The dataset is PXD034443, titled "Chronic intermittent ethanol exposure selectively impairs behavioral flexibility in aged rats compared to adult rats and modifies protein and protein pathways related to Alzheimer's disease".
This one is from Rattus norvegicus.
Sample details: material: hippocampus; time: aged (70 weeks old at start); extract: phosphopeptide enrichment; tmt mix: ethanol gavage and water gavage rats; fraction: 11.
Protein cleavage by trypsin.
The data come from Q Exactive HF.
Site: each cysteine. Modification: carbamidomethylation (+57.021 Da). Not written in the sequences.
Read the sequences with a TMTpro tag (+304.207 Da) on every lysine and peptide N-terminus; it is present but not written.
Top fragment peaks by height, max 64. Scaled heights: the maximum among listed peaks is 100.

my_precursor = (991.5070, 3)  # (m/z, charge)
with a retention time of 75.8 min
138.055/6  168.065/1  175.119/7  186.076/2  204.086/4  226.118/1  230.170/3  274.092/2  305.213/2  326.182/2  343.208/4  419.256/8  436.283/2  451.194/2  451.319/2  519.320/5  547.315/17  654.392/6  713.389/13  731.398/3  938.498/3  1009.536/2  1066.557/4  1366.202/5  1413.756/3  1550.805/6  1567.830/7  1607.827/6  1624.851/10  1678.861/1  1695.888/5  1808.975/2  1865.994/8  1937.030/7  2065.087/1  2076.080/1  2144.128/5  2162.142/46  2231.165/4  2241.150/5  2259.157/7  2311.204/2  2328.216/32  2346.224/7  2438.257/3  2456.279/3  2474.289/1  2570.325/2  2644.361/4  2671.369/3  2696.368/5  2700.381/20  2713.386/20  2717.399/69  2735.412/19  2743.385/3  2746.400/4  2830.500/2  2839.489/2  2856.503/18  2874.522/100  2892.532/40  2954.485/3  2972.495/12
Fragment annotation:
y1+: 175.119
int(AGP): 226.118
whole tag: 305.213
y3-NH3+: 326.182
y3+: 343.208
b1+: 419.256
a2+: 519.320
b2+: 547.315
y6+: 654.392
b4-H3PO4+: 713.389
b6-H3PO4+: 938.498
b7-H3PO4+: 1009.536
b8-H3PO4+: 1066.557
y14+: 1413.756
y16-NH3+: 1550.805
y16+: 1567.830
y17-NH3+: 1607.827
y17+: 1624.851
y18-NH3+: 1678.861
y18+: 1695.888
y19+: 1808.975
y20+: 1865.994
y21+: 1937.030
y22+: 2065.087
y23-H2O+: 2144.128
y23+: 2162.142
y24-H3PO4+: 2231.165
y25-H3PO4+: 2328.216
y26-H3PO4+: 2456.279
parent+: 2972.495
First choice: NQPS[Phospho]PQAGLAGPGPSGYGAARPTIPAR (confidence 0.99)
Elemental formula: C120[13C]7H204N37[15N]2O41P | Calculated mass: 2971.4990 Da | Matched intensity: 39% | Backbone bonds with an ion: 14 of 26 | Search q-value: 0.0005